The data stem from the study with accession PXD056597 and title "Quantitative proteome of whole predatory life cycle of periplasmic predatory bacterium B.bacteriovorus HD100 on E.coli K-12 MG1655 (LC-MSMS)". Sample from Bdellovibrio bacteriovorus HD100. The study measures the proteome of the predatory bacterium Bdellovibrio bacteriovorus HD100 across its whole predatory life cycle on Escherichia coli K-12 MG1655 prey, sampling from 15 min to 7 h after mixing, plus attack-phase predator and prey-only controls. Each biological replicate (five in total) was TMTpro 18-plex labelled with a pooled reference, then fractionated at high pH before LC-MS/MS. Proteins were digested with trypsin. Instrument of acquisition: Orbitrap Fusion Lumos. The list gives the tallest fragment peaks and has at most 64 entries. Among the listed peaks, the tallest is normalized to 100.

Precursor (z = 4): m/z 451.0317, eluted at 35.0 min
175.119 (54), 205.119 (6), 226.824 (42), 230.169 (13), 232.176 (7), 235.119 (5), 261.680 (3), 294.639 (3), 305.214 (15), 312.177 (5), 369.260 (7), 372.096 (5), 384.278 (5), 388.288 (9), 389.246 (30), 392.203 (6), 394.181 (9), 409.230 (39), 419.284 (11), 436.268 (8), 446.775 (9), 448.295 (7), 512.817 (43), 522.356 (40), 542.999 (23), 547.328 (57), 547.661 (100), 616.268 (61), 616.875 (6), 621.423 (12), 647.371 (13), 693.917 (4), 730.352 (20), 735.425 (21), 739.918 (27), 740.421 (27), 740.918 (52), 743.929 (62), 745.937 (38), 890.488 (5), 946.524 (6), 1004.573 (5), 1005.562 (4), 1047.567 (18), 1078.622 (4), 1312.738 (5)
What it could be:
* (tmtpro)-K(tmtpro)TGELVRPHR (99%)
Theoretical neutral mass: 1800.0979 Da
Error: -0.1 ppm
Intensity explained: 30%
Bond coverage: 6 of 9
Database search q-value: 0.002
Taxon: Bdellovibrio bacteriovorus
Residues whose order the peaks leave open: T2-G3, L5-R7
Peak labels:
175.119  y1
205.119  y3^2+
305.214  cleaved tag
312.177  y2
369.260  b1^2+
389.246  y6^2+
392.203  y3-NH3
409.230  y3
446.775  p-NH3^4+
448.295  b3^2+
512.817  b4^2+
542.999  b9^3+
647.371  y5-NH3
946.524  y8-NH3
1047.567  y9-NH3